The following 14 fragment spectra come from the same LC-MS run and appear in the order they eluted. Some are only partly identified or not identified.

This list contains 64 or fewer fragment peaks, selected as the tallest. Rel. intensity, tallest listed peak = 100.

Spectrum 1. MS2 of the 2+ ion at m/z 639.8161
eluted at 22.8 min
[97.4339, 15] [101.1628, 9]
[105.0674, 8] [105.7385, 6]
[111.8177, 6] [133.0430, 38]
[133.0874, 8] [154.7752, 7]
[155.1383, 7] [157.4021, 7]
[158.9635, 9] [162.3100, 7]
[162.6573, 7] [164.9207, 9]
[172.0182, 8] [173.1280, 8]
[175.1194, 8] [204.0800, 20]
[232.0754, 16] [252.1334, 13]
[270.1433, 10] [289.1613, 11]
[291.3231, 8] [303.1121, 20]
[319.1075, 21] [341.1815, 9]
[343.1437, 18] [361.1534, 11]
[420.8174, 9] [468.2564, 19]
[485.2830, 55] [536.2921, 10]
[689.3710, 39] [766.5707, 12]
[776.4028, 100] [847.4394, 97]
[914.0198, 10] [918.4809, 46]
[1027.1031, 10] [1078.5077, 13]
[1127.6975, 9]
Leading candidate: no confident match
Observed mass: 1277.618 Da

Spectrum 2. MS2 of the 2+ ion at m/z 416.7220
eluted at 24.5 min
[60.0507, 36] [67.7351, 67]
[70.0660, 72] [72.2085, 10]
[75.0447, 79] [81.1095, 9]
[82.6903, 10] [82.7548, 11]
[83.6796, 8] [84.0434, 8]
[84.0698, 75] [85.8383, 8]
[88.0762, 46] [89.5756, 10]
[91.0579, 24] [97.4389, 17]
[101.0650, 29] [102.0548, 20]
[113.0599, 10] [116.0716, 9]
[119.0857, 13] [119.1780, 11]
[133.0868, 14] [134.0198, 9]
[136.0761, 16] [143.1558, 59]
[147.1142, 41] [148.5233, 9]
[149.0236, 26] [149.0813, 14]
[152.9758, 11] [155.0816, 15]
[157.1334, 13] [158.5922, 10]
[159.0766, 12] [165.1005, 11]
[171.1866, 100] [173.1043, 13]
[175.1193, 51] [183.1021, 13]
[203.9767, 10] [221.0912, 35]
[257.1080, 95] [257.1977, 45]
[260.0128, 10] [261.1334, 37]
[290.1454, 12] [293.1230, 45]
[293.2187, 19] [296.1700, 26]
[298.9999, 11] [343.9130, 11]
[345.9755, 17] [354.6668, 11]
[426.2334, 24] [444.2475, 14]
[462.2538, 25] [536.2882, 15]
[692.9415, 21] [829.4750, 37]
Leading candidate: unknown
Observed mass: 831.429 Da

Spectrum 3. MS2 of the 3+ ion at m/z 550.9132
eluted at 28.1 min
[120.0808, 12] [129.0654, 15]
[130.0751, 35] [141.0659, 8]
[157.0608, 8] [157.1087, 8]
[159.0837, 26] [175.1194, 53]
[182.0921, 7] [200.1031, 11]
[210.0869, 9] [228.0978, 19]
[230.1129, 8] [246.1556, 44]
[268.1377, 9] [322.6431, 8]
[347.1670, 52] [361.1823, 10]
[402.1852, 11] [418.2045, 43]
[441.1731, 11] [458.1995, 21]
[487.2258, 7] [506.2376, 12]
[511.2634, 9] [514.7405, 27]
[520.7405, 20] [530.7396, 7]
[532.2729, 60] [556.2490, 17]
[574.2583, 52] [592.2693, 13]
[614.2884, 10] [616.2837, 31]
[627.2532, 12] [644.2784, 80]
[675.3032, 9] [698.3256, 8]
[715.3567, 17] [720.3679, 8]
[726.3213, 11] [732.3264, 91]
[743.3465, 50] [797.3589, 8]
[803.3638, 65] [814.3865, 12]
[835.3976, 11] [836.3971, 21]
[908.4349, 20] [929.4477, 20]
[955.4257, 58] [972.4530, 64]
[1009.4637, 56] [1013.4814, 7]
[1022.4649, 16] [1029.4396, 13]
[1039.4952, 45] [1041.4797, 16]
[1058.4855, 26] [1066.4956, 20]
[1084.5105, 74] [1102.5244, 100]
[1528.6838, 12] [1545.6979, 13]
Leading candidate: unassigned
Observed mass: 1649.718 Da

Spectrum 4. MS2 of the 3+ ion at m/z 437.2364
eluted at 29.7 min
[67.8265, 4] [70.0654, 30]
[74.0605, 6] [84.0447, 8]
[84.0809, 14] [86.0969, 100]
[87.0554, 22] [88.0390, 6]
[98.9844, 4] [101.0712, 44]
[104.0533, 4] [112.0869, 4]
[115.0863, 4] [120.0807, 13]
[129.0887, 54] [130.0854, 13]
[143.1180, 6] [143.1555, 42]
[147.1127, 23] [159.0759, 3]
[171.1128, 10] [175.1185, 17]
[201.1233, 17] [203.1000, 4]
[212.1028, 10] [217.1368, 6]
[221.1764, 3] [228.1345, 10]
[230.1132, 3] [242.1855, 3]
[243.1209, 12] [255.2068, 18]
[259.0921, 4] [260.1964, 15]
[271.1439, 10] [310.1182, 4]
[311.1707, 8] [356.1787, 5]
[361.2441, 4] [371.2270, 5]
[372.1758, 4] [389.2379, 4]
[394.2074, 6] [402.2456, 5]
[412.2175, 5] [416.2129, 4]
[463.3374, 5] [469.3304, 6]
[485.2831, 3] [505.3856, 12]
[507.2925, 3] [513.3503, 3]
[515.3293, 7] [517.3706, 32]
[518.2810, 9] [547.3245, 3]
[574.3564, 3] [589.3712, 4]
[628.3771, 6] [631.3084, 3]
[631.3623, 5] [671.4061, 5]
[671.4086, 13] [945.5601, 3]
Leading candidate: unassigned
Observed mass: 1308.687 Da

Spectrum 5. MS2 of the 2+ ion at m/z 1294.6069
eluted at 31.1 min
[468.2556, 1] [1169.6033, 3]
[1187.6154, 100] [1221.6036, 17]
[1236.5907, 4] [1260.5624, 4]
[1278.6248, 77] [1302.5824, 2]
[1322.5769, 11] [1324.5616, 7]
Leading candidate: unidentified
Observed mass: 2587.199 Da

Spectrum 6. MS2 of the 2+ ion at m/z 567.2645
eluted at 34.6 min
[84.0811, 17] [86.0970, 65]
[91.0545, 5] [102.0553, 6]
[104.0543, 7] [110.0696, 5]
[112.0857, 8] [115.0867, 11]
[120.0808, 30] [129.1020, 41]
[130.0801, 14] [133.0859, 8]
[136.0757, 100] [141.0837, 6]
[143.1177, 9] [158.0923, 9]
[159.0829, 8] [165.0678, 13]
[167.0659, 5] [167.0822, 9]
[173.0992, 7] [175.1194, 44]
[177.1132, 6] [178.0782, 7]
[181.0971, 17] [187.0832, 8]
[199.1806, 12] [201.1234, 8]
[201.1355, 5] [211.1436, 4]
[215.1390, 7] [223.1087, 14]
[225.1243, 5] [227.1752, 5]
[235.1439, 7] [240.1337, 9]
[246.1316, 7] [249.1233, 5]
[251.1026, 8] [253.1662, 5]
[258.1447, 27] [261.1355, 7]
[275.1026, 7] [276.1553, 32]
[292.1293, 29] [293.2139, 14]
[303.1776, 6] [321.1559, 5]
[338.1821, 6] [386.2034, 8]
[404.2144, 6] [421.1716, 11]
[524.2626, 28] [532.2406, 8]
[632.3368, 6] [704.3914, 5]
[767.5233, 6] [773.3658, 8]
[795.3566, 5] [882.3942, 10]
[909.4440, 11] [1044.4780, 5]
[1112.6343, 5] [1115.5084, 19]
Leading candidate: none found
Observed mass: 1132.514 Da

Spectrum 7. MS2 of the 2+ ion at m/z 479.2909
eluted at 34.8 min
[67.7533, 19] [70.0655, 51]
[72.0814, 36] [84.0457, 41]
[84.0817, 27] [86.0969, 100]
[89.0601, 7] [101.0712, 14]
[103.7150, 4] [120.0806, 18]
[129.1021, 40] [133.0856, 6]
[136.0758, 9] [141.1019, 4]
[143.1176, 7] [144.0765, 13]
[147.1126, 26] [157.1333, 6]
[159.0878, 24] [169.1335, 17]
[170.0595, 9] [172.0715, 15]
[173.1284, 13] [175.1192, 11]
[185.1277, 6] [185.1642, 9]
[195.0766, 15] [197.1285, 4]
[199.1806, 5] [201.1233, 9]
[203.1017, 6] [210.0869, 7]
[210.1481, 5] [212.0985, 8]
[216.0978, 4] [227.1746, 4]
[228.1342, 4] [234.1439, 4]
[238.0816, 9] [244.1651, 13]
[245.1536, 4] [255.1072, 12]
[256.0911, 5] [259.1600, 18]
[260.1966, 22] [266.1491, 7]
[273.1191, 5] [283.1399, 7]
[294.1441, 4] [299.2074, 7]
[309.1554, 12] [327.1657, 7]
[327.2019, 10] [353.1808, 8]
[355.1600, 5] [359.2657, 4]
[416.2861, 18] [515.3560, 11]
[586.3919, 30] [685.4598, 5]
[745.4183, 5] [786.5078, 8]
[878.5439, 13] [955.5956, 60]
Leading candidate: VGLTGNGVLK
Probability: 50%
Not ruled out: KLQDGGVIK (5%)
Observed mass: 956.567 Da
Matched peaks under the best match:
mz,ion
72.0814,imm. V
84.0817,imm. K-NH3
86.0969,imm. L/I
129.1021,a2
147.1126,y1
255.1072,internal-TGN-H2O
260.1966,y2
273.1191,internal-TGN
359.2657,y3
416.2861,y4

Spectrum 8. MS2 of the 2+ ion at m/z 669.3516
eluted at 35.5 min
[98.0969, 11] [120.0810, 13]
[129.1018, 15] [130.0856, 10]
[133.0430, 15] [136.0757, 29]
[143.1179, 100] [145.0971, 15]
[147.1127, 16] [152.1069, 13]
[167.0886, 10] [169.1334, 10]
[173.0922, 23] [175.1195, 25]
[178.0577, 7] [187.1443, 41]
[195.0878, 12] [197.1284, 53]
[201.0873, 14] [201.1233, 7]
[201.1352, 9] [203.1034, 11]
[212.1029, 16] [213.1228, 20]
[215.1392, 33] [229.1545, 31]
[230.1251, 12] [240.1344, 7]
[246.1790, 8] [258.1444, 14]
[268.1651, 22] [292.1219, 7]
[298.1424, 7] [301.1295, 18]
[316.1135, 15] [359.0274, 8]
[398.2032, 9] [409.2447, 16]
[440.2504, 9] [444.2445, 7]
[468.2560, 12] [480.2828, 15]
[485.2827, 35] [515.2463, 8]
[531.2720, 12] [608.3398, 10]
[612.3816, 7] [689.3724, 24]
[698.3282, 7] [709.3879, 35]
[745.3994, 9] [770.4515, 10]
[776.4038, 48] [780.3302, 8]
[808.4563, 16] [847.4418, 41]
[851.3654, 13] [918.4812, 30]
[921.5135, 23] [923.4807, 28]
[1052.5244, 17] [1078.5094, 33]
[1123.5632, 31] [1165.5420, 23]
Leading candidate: no peptide assigned
Observed mass: 1336.689 Da

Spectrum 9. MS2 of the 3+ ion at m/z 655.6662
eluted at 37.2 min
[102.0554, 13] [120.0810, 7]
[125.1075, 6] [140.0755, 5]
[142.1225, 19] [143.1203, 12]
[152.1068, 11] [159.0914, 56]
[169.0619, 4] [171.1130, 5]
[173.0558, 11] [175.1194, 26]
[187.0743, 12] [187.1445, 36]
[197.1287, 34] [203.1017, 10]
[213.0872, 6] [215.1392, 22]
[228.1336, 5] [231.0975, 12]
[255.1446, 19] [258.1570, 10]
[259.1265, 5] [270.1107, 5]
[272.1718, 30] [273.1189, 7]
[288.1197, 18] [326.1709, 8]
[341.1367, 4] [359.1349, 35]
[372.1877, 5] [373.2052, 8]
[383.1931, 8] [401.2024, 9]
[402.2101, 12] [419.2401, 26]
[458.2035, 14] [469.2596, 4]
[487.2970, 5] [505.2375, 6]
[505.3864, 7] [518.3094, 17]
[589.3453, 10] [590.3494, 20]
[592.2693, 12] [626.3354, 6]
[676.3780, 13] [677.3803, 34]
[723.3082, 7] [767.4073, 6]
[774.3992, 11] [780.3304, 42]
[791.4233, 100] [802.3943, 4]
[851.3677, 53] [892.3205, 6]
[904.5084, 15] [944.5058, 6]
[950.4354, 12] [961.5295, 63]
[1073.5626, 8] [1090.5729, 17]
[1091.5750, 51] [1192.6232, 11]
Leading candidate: LEGTSLSREEAERSFPR with an M+1 precursor
Probability: 35%
Not ruled out: AGNLHSGLLSTM[Oxidation]LSTQYR (35%)
Observed mass: 1963.977 Da (M+1 peak)
Matched peaks under the best match:
mz,ion
102.0554,imm. E
120.0810,imm. F
175.1194,y1
215.1392,a2
255.1446,y2-NH3
270.1107,internal-EGT-H2O
272.1718,y2
288.1197,internal-EGT
373.2052,a4
383.1931,b4-H2O
401.2024,b4
402.2101,y3-NH3
419.2401,y3
774.3992,y6-NH3
791.4233,y6

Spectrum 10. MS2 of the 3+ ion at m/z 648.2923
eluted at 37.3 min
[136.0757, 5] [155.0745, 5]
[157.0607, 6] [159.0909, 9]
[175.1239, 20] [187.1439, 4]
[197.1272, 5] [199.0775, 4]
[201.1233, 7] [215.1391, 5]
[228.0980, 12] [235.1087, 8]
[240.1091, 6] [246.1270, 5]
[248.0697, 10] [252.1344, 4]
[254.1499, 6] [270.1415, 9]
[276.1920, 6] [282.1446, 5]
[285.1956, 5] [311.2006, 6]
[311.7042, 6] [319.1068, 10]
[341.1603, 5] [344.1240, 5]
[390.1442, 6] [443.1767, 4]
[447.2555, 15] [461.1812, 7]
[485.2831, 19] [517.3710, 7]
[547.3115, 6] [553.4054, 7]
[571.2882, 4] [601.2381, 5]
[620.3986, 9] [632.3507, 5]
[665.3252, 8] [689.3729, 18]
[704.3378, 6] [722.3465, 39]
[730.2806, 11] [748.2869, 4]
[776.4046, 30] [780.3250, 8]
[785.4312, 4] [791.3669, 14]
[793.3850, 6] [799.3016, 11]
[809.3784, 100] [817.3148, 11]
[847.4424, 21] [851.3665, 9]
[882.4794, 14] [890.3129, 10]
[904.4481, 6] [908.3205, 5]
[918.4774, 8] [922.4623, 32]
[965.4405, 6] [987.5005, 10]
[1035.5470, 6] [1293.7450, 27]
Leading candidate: unassigned
Observed mass: 1941.855 Da

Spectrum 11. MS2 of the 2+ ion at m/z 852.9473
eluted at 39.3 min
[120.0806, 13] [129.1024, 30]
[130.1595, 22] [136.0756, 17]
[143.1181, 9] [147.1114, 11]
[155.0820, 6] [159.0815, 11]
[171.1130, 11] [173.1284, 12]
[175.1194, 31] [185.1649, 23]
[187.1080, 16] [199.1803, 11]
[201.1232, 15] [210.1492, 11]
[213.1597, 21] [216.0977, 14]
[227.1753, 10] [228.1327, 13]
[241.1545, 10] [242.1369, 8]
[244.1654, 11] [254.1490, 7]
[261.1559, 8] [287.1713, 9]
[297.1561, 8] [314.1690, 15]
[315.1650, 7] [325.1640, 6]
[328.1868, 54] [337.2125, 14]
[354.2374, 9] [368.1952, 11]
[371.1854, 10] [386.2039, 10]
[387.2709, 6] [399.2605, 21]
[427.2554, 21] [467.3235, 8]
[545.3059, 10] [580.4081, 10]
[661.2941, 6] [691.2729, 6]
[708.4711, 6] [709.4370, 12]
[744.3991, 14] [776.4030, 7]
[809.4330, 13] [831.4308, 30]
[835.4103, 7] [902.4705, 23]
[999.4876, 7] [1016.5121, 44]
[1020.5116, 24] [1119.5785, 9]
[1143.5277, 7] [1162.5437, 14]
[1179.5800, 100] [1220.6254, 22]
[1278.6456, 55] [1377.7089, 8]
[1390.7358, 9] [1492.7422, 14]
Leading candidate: SAGVAVTVFEAQNAVGGK
Probability: 99%
Not ruled out: n/a
Backbone bonds with an ion: 11 of 17
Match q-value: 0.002
Observed mass: 1703.880 Da
Order not shown by the fragments: A2-G3, F9-E10, A11-Q12, N13-V15
Matched peaks:
mz,ion
120.0806,imm. F
129.1024,y1-H2O
147.1114,y1
187.1080,y2-NH3
216.0977,b3
261.1559,y3
287.1713,a4
297.1561,b4-H2O
315.1650,b4
368.1952,b5-H2O
386.2039,b5
545.3059,y6
744.3991,y8
809.4330,y17(2+)
1020.5116,y10
1119.5785,y11
1220.6254,y12
1390.7358,y14
Probable co-eluting peptide: VLDVVYNASNNELVR, 2+, precursor 852.95. Ions: y1 175.1194, b2 213.1597, b3 328.1868, y3 387.2709, b4 427.2554, y7 831.4308, y8 902.4705, y9 1016.5121, y10 1179.5800, y11 1278.6456, y12 1377.7089, y13 1492.7422

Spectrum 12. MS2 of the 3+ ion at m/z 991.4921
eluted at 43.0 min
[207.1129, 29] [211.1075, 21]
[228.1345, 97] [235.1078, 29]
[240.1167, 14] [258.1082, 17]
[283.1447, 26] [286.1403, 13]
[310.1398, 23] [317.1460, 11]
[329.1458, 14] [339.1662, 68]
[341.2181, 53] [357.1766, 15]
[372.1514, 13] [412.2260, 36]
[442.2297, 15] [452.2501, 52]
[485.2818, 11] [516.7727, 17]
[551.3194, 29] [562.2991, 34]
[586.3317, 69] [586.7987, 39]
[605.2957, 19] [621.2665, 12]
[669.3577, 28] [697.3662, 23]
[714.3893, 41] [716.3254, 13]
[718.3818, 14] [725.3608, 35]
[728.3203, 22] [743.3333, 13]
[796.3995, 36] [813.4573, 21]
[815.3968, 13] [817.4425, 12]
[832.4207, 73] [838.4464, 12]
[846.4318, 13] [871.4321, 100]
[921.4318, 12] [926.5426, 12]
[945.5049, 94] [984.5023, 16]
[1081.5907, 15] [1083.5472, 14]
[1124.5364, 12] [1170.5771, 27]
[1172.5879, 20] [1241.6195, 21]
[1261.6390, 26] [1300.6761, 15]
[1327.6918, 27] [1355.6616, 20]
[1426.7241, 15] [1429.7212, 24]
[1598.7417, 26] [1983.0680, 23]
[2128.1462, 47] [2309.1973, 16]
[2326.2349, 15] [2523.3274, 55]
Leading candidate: no peptide assigned
Observed mass: 2971.454 Da

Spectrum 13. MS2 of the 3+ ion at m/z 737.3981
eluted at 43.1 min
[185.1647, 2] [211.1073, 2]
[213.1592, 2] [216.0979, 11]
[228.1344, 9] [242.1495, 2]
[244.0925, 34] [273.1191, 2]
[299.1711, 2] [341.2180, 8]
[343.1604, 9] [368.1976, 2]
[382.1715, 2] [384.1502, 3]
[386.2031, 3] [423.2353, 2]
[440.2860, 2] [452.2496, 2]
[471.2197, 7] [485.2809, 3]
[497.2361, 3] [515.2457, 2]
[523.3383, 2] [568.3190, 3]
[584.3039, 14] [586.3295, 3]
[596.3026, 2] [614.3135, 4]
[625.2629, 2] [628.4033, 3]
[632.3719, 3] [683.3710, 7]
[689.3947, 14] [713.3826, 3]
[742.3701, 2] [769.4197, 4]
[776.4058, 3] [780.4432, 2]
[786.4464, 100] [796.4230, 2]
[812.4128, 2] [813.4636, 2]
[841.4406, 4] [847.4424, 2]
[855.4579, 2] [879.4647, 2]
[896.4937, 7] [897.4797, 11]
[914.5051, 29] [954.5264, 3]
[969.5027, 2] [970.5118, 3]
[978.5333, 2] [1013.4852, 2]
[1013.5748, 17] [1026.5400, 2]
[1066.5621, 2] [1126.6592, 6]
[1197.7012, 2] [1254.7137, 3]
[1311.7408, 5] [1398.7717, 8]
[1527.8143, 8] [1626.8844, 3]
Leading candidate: none found
Observed mass: 2209.172 Da

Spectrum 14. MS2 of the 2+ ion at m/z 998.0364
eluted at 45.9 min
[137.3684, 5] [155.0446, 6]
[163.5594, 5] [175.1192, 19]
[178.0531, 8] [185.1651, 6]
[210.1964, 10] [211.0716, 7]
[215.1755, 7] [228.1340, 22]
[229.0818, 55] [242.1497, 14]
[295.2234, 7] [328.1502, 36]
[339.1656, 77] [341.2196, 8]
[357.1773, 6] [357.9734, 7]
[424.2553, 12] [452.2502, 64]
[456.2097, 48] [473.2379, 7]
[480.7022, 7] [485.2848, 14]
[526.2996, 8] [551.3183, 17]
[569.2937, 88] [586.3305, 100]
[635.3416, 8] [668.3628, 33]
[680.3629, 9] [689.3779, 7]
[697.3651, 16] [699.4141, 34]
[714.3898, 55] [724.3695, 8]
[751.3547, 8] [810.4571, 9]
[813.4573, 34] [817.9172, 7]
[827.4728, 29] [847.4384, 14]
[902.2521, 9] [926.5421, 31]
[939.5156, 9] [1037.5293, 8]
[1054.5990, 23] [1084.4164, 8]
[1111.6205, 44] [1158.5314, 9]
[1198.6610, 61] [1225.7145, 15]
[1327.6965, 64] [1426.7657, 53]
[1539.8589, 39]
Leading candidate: none found
Observed mass: 1994.058 Da

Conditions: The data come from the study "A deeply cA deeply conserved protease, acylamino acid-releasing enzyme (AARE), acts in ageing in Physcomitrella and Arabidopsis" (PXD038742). The study examines the role of acylamino acid-releasing enzymes (AARE), proteases acting on oxidized proteins, in plant ageing in the moss Physcomitrella and in Arabidopsis. Proteomics here covers immunoprecipitations of Citrine-tagged PpAARE isoforms from Physcomitrella protonema to identify the tagged protein and its interaction partners, including other AARE isoforms. The sample: organism: Physcomitrella patens. Proteins were cut into peptides with trypsin. The spectra were recorded on Q Exactive.